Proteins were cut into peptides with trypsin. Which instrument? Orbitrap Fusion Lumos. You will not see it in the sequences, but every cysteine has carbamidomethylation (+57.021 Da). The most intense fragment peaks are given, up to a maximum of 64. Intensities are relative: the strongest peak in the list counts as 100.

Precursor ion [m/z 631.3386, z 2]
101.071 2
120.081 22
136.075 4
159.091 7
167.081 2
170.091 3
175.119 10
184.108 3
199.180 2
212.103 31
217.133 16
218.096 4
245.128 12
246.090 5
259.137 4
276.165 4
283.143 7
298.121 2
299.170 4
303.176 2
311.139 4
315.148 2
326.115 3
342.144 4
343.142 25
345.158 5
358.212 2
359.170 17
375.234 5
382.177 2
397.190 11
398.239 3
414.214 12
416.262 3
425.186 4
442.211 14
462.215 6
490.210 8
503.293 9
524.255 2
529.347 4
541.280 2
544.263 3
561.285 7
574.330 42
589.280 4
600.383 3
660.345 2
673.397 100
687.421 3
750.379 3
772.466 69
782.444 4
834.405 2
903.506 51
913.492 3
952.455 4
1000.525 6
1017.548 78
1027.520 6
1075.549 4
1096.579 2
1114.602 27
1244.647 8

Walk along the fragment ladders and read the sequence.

Precursor m/z 631.3386, charge 2+, neutral mass 1260.663 Da.

The y ladder begins at 19.018 (water plus a proton) and is read from the C-terminus:
y1 175.119: +156.101 = R
y2 276.165: +101.046 = T
y3 375.234: +99.069 = V
y4 503.293: +128.059 = Q
y5 574.330: +71.037 = A
y6 673.397: +99.067 = V
y7 772.466: +99.069 = V
y8 903.506: +131.040 = M
y9 1017.548: +114.042 = N
y10 1114.602: +97.054 = P
MH+ minus the last y ion: 147.07 = F

b fragments, read from the N-terminus, starting with one proton (1.007):
b2 245.128: +244.121 = a gap consistent with F + P, or L/I + M
b3 359.170: +114.042 = N
b4 490.210: +131.040 = M
b5 589.280: +99.070 = V

The peptide in the match is FPNMVVAQVTR, at 1260.665 Da by calculation.

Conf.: 99%
Interpreted peaks: 101.071 imm. Q | 120.081 imm. F | 175.119 y1 | 184.108 PN-CO internal | 212.103 PN internal | 217.133 a2 | 218.096 NM-CO internal | 245.128 b2 | 246.090 NM internal | 259.137 y2-NH3 | 276.165 y2 | 299.170 VAQ internal | 342.144 b3-NH3 | 343.142 PNM internal | 345.158 NMV internal | 359.170 b3 | 375.234 y3 | 398.239 VVAQ internal | 442.211 PNMV internal | 462.215 a4 | 490.210 b4 | 503.293 y4 | 541.280 PNMVV internal | 561.285 a5 | 574.330 y5 | 589.280 b5 | 673.397 y6 | 772.466 y7 | 903.506 y8 | 1000.525 y9-NH3 | 1017.548 y9 | 1114.602 y10